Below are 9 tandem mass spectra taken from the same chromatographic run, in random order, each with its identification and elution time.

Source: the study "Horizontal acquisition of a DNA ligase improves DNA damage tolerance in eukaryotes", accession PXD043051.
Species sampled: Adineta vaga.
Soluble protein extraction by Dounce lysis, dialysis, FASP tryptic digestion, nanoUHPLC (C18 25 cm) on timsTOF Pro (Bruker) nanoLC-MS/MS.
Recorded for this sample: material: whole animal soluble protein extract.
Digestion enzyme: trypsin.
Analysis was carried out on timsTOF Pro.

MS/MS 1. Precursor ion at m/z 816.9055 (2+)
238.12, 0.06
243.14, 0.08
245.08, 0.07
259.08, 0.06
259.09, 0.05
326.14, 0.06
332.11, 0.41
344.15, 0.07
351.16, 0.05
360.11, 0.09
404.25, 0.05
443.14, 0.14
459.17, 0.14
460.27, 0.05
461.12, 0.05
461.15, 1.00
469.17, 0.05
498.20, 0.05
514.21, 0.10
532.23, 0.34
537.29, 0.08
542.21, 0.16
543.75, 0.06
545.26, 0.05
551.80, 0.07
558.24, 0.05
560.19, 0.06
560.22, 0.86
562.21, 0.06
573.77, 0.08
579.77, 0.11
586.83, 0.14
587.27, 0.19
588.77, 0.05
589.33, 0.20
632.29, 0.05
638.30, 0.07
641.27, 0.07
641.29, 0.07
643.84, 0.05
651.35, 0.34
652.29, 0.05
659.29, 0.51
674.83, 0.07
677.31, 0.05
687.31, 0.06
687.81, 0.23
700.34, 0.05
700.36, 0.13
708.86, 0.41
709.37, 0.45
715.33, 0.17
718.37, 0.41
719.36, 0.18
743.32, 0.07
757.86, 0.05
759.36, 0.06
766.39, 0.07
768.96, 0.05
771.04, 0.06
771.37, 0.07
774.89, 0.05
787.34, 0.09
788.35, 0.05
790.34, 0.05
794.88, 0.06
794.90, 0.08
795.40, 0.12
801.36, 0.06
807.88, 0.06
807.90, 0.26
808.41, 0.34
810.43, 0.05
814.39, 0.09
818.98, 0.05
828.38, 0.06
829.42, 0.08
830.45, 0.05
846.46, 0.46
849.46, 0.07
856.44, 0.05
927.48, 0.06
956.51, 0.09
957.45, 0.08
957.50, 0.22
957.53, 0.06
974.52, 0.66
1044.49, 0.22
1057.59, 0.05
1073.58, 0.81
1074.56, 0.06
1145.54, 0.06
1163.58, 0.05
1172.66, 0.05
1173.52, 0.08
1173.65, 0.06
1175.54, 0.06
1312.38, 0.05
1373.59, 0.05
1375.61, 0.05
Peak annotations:
- y4, 460.27
- y5, 589.33
- y6, 718.37
- y7, 846.46
- y8, 974.52
- y9, 1073.58
- y9++, 537.29
- y10, 1172.66
- y10++, 586.83
- y11++, 651.35
- y12++, 708.86
- y13++, 766.39
- b3, 332.11
- b4, 461.15
- b5, 560.22
- b6, 659.29
- b7, 787.34
- b9, 1044.49
- b10, 1173.52
- b10++, 587.27
- b12, 1373.59
- b12++, 687.31
- y6-H2O, 700.36
- y7-NH3, 829.42
- y8-H2O, 956.51
- y8-NH3, 957.50
- y13-NH3++, 757.86
- b4-H2O, 443.14
- b5-H2O, 542.21
- b6-H2O, 641.29
- a5, 532.23
- a7, 759.36
- parent-H2O++, 807.90
- int DE, 245.08
- int EE, 259.09
- int DDE, 360.11
- int DDEV, 459.17
- y12++ iso1, 709.37
- y10 iso1, 1173.65
Candidates:
1) TDDEVVQKEEEAIK | near certain, 99%
Recorded at 34.1 min

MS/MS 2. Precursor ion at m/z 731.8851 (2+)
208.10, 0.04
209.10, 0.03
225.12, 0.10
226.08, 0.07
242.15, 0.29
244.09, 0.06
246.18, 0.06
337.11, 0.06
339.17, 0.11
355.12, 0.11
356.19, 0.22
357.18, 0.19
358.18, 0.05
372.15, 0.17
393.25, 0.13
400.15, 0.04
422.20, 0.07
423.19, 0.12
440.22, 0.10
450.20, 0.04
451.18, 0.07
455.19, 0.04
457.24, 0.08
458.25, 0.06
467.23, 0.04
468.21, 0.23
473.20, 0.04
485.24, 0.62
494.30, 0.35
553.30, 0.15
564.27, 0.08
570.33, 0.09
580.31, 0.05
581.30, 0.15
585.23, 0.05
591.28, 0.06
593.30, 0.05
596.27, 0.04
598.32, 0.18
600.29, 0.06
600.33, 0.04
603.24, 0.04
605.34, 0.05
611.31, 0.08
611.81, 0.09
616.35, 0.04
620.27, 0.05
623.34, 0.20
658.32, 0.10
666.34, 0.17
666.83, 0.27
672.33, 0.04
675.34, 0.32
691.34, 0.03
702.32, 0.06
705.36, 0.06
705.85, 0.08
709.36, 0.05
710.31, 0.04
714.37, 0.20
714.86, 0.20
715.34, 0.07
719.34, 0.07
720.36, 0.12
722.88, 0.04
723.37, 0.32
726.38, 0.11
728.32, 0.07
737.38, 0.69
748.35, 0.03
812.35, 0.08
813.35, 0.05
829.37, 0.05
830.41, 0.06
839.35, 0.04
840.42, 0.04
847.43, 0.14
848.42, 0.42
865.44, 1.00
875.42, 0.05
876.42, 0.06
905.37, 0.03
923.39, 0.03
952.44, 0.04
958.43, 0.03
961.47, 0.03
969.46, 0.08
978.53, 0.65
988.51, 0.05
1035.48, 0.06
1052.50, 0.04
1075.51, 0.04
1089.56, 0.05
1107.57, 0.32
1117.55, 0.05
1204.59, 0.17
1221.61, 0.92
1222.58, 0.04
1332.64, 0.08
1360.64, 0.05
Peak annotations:
- y2, 246.18
- y3, 393.25
- y4, 494.30
- y5, 623.34
- y6, 737.38
- y7, 865.44
- y8, 978.53
- y9, 1107.57
- y10, 1221.61
- y10++, 611.31
- y11++, 675.34
- b2, 242.15
- b3, 356.19
- b4, 485.24
- b5, 598.32
- b6, 726.38
- b7, 840.42
- b8, 969.46
- y5-H2O, 605.34
- y6-NH3, 720.36
- y7-H2O, 847.43
- y7-NH3, 848.42
- y9-H2O, 1089.56
- y10-NH3, 1204.59
- y11-NH3, 1332.64
- y11-H2O++, 666.34
- y11-NH3++, 666.83
- b2-NH3, 225.12
- b3-NH3, 339.17
- b4-H2O, 467.23
- b4-NH3, 468.21
- b5-H2O, 580.31
- b5-NH3, 581.30
- b8-NH3, 952.44
- b9-H2O, 1052.50
- a4, 457.24
- a5, 570.33
- parent-H2O++, 722.88
- parent-NH3++, 723.37
- int NE-H2O, 226.08
- int NE, 244.09
- int QNE, 372.15
- int QNET, 473.20
- y10++ iso1, 611.81
Candidates:
1) LQNEIQNETFVK | near certain, 99%
Recorded at 39.1 min

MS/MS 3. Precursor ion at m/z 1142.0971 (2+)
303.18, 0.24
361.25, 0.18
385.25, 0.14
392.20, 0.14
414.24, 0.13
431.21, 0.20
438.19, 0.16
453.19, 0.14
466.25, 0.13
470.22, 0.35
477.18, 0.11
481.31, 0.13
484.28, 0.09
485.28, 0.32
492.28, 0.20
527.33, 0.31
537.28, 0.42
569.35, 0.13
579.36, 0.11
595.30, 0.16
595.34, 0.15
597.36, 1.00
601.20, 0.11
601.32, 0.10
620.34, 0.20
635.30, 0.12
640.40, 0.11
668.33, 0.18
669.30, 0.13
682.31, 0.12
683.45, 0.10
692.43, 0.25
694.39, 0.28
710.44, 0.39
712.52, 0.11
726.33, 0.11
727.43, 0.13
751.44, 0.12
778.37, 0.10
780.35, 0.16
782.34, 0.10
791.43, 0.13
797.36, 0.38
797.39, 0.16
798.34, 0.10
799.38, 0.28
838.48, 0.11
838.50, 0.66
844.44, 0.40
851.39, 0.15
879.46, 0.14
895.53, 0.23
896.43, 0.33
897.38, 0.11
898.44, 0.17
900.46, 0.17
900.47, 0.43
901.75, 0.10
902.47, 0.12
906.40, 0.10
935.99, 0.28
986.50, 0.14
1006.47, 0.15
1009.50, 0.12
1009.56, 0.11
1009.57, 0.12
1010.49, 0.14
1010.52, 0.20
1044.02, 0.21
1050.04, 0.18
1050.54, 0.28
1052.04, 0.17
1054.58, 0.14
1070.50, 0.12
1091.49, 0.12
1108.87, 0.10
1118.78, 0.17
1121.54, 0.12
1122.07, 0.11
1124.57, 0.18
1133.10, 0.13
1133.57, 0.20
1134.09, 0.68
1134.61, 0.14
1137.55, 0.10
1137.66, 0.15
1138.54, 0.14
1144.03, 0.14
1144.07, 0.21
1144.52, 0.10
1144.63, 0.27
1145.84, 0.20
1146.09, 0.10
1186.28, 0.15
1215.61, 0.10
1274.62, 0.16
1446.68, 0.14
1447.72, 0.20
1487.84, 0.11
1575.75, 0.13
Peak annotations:
- y2, 303.18
- y3, 466.25
- y4, 537.28
- y5, 668.33
- y6, 797.36
- y7, 896.43
- y8, 1009.50
- y10, 1274.62
- y15++, 900.46
- y16++, 935.99
- y18++, 1050.04
- b5, 484.28
- b6, 597.36
- b7, 710.44
- b8, 838.50
- b9, 895.53
- b10, 1009.57
- b13++, 694.39
- y6-NH3, 780.35
- y13-H2O++, 778.37
- b6-H2O, 579.36
- b7-H2O, 692.43
- b17-H2O++, 900.47
- parent-H2O++, 1133.10
- parent-NH3++, 1133.57
- y18++ iso1, 1050.54
Candidates:
1) LADIALLQGNHQIVEMAYQR | near certain, 99%
Recorded at 71.1 min

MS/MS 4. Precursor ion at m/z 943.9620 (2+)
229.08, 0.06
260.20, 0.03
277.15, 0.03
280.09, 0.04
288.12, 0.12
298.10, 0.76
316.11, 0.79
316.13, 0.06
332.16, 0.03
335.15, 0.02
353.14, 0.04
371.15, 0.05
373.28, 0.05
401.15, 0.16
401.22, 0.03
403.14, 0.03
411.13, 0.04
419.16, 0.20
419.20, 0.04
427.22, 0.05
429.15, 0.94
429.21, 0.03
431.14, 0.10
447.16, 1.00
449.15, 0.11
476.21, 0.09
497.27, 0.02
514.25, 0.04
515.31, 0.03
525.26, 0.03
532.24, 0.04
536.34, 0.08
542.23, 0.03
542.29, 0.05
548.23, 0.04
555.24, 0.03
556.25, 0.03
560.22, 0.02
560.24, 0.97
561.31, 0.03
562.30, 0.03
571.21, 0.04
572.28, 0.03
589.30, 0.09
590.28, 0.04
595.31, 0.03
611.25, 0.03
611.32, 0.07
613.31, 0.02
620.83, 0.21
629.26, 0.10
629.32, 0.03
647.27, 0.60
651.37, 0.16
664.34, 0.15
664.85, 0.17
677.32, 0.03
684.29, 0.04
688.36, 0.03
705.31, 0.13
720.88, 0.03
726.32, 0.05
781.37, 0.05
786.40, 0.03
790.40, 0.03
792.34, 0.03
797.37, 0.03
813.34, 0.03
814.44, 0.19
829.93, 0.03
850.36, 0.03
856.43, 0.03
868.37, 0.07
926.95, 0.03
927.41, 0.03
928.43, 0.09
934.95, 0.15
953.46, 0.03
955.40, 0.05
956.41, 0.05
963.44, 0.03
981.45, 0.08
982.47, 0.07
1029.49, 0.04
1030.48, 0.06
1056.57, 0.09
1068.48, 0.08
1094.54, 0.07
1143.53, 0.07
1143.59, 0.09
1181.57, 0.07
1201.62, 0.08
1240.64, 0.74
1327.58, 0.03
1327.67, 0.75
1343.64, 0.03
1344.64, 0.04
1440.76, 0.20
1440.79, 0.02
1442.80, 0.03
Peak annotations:
- y2, 260.20
- y3, 373.28
- y4, 536.34
- y5, 651.37
- y6, 814.44
- y8, 1056.57
- y9, 1143.59
- y10, 1240.64
- y10++, 620.83
- y11, 1327.67
- y11++, 664.34
- y12, 1440.76
- y12++, 720.88
- y13++, 786.40
- y14++, 829.93
- b2, 229.08
- b3, 316.11
- b4, 447.16
- b5, 560.24
- b6, 647.27
- b3-H2O, 298.10
- b4-H2O, 429.15
- b5-H2O, 542.23
- b6-H2O, 629.26
- b7-H2O, 726.32
- b8-H2O, 813.34
- a3, 288.12
- a4, 419.16
- parent-H2O++, 934.95
- int YL, 277.15
- int SMI, 332.16
- int SMIS, 419.20
- int PSIE, 427.22
- int YDYL, 555.24
- int EYDY, 571.21
- int PSIEY, 590.28
- int PSIEYD, 705.31
- y11++ iso1, 664.85
Candidates:
1) [Acetyl]-GESMISPSIEYDYLIK | near certain, 99%
Recorded at 89.7 min

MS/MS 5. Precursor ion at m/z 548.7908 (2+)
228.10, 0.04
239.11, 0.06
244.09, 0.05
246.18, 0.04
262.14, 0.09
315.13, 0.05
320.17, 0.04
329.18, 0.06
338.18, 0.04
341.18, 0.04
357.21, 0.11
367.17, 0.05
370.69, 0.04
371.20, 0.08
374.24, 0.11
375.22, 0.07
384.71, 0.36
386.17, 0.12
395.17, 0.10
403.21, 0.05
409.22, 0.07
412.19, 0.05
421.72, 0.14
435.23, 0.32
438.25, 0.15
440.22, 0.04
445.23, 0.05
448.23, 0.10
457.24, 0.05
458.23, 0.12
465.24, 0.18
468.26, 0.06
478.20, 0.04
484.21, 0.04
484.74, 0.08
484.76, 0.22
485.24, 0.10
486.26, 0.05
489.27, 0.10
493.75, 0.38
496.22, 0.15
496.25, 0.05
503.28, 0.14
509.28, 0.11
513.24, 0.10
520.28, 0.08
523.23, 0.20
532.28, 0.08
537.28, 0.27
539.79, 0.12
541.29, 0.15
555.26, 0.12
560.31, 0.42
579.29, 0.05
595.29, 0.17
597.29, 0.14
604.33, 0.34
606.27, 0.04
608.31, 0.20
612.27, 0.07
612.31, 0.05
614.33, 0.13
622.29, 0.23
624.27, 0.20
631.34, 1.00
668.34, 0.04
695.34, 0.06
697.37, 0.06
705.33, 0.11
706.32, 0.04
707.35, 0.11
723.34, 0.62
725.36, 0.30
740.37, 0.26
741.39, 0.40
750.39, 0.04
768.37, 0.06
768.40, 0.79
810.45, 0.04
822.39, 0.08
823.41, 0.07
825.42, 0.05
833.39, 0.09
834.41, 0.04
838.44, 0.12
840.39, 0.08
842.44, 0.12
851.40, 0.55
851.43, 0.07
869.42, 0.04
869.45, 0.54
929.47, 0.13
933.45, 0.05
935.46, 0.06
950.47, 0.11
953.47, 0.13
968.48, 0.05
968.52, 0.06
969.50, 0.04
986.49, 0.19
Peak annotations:
- y2, 246.18
- y3, 374.24
- y4, 489.27
- y5, 560.31
- y6, 631.34
- y7, 768.40
- y7++, 384.71
- y8, 869.45
- y8++, 435.23
- y9, 968.52
- y9++, 484.76
- y10++, 520.28
- b4, 329.18
- b6, 537.28
- b7, 608.31
- b8, 723.34
- b9, 851.40
- b10, 950.47
- y3-NH3, 357.21
- y7-H2O, 750.39
- y8-H2O, 851.43
- b5-H2O, 448.23
- b8-H2O, 705.33
- b9-H2O, 833.39
- b10-NH3, 933.45
- a6, 509.28
- a8, 695.34
- parent-H2O++, 539.79
- int TH, 239.11
- int DQ, 244.09
- int ADQ, 315.13
- int VTH-H2O, 320.17
- int VTH, 338.18
- int AADQ, 386.17
- int HAAD, 395.17
- int AVTH, 409.22
Candidates:
1) GAVTHAADQVK | near certain, 99%
Recorded at 5.0 min

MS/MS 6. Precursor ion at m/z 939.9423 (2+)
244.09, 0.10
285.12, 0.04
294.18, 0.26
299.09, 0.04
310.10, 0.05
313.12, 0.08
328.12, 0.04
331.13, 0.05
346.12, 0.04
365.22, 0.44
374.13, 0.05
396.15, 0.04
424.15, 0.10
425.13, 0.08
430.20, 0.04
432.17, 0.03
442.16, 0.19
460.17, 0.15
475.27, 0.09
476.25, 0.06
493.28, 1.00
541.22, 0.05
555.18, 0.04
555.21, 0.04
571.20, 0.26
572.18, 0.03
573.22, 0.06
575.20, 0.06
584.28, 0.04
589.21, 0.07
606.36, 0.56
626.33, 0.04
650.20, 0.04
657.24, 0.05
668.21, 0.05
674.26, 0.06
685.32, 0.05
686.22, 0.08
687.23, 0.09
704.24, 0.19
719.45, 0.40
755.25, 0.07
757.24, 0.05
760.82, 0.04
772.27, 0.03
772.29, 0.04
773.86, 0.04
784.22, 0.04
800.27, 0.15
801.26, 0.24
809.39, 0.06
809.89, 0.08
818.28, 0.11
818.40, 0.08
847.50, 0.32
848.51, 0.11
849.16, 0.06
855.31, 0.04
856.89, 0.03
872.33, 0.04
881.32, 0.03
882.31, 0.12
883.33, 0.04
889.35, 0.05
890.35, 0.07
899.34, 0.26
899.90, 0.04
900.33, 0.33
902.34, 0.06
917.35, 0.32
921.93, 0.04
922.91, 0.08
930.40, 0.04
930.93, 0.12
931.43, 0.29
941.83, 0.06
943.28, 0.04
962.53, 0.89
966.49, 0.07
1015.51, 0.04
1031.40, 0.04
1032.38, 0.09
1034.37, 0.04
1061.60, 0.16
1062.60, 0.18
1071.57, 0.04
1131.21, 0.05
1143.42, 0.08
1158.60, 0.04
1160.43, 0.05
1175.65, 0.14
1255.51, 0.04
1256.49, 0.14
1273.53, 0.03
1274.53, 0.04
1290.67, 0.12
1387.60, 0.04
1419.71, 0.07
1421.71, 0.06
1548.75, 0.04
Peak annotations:
- y2, 294.18
- y3, 365.22
- y4, 493.28
- y5, 606.36
- y6, 719.45
- y7, 847.50
- y8, 962.53
- y9, 1061.60
- y10, 1175.65
- y11, 1290.67
- y12, 1419.71
- y13, 1548.75
- y14++, 818.40
- b2, 244.09
- b3, 331.13
- b4, 460.17
- b5, 589.21
- b6, 704.24
- b7, 818.28
- b8, 917.35
- b9, 1032.38
- b10, 1160.43
- b11, 1273.53
- y4-NH3, 476.25
- y10-NH3, 1158.60
- y14-H2O++, 809.39
- y14-NH3++, 809.89
- b3-H2O, 313.12
- b4-H2O, 442.16
- b5-H2O, 571.20
- b5-NH3, 572.18
- b6-H2O, 686.22
- b7-H2O, 800.27
- b7-NH3, 801.26
- b8-H2O, 899.34
- b11-H2O, 1255.51
- b11-NH3, 1256.49
- a4, 432.17
- a8, 889.35
- parent-H2O++, 930.93
- parent-NH3++, 931.43
- int SEE, 346.12
- y9 iso1, 1062.60
- b11 iso1, 1274.53
Candidates:
1) ENSEEDNVDQLIQAFK | near certain, 99%
Recorded at 79.4 min

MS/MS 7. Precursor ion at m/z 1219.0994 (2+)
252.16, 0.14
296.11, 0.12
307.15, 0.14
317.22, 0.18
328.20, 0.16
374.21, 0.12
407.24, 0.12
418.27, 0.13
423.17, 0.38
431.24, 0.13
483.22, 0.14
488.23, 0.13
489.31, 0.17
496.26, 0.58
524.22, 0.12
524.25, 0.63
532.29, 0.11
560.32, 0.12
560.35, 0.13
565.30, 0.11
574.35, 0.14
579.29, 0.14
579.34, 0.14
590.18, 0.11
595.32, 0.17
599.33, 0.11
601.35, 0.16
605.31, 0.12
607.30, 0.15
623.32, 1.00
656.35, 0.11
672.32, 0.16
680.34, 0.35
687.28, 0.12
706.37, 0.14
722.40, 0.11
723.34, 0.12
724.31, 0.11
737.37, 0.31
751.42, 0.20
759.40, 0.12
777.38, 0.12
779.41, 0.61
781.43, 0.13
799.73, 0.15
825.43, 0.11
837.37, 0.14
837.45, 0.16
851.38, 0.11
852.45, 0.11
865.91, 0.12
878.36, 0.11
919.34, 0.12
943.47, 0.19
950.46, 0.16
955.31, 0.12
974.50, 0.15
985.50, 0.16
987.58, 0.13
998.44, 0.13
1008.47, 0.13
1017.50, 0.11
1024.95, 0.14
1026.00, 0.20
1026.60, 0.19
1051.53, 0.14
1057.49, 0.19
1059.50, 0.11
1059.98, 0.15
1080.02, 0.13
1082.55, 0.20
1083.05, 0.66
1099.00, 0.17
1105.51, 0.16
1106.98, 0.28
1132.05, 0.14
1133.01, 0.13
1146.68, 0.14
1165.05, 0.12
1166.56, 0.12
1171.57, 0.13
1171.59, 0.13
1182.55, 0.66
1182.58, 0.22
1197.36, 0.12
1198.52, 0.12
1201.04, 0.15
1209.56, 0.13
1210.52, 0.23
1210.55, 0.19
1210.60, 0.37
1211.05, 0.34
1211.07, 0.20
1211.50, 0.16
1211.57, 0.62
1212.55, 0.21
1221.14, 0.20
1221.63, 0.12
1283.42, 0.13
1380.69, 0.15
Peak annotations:
- y4, 431.24
- y9, 1051.53
- y10, 1166.56
- y12, 1380.69
- y18++, 1026.00
- y19++, 1082.55
- b5, 524.25
- b6, 623.32
- b7, 680.34
- b8, 779.41
- b10, 1057.49
- b21++, 1132.05
- y18-NH3++, 1017.50
- b6-H2O, 605.31
- a5, 496.26
- a6, 595.32
- parent-NH3++, 1210.60
- int LHVG, 407.24
Candidates:
1) TGDLHVGVYDLTDNIMYVANAR | near certain, 99%
Recorded at 82.8 min

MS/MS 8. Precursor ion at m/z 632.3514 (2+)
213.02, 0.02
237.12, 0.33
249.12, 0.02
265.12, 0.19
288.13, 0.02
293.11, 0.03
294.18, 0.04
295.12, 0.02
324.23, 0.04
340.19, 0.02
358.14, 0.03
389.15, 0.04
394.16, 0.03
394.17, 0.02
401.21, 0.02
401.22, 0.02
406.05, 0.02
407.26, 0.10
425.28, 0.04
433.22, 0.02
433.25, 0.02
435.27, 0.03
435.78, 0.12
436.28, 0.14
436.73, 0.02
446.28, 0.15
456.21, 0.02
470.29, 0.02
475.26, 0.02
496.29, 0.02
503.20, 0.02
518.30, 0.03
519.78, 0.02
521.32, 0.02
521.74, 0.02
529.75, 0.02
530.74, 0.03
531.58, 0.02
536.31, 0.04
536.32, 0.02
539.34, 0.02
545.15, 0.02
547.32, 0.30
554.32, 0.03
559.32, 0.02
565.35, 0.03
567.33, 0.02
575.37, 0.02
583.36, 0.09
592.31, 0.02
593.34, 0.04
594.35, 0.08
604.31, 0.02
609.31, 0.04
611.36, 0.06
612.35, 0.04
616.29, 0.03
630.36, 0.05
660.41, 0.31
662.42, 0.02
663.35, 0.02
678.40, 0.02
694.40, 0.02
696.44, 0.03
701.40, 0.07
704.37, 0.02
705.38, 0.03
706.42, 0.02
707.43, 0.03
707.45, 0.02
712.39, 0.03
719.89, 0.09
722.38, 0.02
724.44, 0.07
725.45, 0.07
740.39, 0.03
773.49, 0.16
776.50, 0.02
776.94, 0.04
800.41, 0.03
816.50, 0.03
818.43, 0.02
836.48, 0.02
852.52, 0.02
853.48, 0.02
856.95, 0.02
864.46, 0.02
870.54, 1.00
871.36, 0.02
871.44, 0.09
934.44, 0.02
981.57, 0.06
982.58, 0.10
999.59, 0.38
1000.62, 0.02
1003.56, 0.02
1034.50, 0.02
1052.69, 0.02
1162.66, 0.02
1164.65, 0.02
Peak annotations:
- y3, 446.28
- y4, 547.32
- y5, 660.41
- y6, 773.49
- y7, 870.54
- y7++, 435.78
- y8, 999.59
- y9, 1162.66
- b2, 265.12
- b3, 394.16
- b5, 604.31
- b7, 818.43
- y7-H2O, 852.52
- y8-H2O, 981.57
- y8-NH3, 982.58
- b7-H2O, 800.41
- a2, 237.12
- int YE, 293.11
- int PLL, 324.23
- int EPL, 340.19
- int LTW, 401.22
- int PLLT, 425.28
- int PLLTW, 611.36
- int PLLTWL, 724.44
Candidates:
1) TYEPLLTWLK | near certain, 99%
Likely interfering peptide: RADC[Carbamidomethyl]ILAAYYAAEAALR (3+), giving b5 616.29, y6 630.36, y7 701.40, y8 864.46, b8 871.44
Recorded at 78.9 min

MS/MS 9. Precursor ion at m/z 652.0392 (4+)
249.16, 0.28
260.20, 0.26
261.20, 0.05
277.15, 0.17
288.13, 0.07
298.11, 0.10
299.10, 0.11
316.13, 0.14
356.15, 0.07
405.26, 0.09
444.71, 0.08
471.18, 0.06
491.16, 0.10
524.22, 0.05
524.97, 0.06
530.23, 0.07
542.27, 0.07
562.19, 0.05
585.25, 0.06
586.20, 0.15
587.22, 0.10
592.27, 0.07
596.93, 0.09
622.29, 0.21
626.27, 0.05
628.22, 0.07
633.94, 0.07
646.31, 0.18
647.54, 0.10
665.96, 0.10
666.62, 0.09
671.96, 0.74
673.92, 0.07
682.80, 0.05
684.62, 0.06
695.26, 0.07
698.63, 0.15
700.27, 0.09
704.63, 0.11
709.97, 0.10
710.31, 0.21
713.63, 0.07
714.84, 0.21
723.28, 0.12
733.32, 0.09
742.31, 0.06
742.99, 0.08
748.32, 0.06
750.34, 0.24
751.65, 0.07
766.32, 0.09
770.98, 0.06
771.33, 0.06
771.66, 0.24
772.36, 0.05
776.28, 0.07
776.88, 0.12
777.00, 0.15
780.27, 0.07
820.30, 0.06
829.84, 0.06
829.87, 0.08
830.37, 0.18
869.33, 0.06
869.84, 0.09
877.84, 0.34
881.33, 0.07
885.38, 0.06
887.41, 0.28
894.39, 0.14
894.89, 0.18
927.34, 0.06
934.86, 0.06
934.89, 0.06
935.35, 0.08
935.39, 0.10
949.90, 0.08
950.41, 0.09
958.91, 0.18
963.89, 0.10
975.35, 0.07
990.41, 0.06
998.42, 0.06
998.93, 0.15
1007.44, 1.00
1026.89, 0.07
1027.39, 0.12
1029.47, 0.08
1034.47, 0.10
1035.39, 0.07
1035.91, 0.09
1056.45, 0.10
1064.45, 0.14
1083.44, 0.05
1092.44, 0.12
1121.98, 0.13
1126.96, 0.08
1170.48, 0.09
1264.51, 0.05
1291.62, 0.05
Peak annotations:
- y2, 260.20
- y5, 622.29
- y6, 750.34
- y7, 887.41
- y8, 1034.47
- y11, 1291.62
- y11++, 646.31
- y12++, 714.84
- y13++, 772.36
- y14++, 829.87
- y15++, 894.39
- y16++, 958.91
- y17++, 1007.44
- y17+++, 671.96
- y18++, 1064.45
- y18+++, 709.97
- y20+++, 777.00
- b2, 277.15
- b5, 592.27
- y6-NH3, 733.32
- y15-H2O++, 885.38
- y16-H2O++, 949.90
- y17-H2O++, 998.42
- y17-NH3++, 998.93
- a2, 249.16
- parent-H2O++++, 647.54
- int SNN, 316.13
- int PEE, 356.15
- int PEED, 471.18
- int QC[Carbamidomethyl]SD, 491.16
- int PEEDD, 586.20
- y18+++ iso1, 710.31
- y15++ iso1, 894.89
Candidates:
1) YLSNNPEEDDHGTVFHQC[Carbamidomethyl]SDIK | near certain, 99%
Recorded at 35.4 min